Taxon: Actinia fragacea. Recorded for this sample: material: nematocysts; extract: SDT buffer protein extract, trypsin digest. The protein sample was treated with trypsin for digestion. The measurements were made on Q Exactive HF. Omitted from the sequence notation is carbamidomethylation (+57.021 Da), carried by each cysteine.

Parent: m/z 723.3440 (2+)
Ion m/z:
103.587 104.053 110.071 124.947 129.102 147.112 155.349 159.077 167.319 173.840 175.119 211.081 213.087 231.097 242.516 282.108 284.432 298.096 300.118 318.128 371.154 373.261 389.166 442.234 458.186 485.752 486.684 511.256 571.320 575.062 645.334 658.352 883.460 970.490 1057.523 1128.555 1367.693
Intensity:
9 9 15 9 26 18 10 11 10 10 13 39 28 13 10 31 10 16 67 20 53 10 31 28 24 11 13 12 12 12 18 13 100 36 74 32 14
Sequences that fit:
  (+42.01)-STSASSPQSSHSLK: 99%
Chemical formula: C58H96N18O25
Bond coverage: 8 of 13
Protein match: Coiled-coil domain-containing protein CG32809-like isoform X3 (LOC116302944, A0A6P8IMI1)
Neutral mass: 1444.673 Da
Matched peaks:
ion	m/z
imm H	110.071
y1-H2O	129.102
y1	147.112
int(SA)	159.077
b2-H2O	213.087
b2	231.097
b3-H2O	300.118
b3	318.128
b4-H2O	371.154
b4	389.166
y8(2+)	442.234
b5-H2O	458.186
y9(2+)	485.752
y5	571.320
y6	658.352
y8	883.460
y9	970.490
y10	1057.523
y11	1128.555